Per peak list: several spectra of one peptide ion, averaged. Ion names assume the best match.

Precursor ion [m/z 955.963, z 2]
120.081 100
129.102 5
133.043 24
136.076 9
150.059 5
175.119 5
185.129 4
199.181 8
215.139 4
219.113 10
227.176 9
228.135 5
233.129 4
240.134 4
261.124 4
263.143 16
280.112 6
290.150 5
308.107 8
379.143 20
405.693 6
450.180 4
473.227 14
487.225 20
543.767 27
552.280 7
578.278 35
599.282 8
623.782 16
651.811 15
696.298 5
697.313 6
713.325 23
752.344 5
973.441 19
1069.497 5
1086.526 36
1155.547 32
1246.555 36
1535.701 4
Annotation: 120.08 [imm F], 133.04 [imm C(cam)], 136.08 [imm Y], 150.06 [y_1], 185.13 [int. AL], 199.18 [int. LL-CO], 219.11 [int. FA], 227.18 [int. LL], 233.13 [int. PY-CO], 240.13 [int. PAA], 261.12 [int. PY], 263.14 [y_2], 280.11 [int. C[Carbamidomethyl]F-CO], 290.15 [int. FAA], 308.11 [int. C[Carbamidomethyl]F], 379.14 [int. C[Carbamidomethyl]FA], 450.18 [int. C[Carbamidomethyl]FAA], 599.28 [b_6], 696.30 [b_7-NH3], 713.33 [b_7], 752.34 [int. PYLC[Carbamidomethyl]FA], 973.44 [b_9], 1069.50 [b_10-NH3], 1086.53 [b_10], 1246.56 [b_11], 1535.70 [b_14]
Putative IDs:
* FPDPAANPYLC[Carbamidomethyl]FAALLM, probability 98%
Mods: carbamidomethylation on C11; Theoretical neutral mass: 1909.9107 Da; Share of listed intensity explained: 66%; Bonds covered: 8 of 16

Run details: The specimen is from Escherichia coli. The experiment used HCD for fragmentation.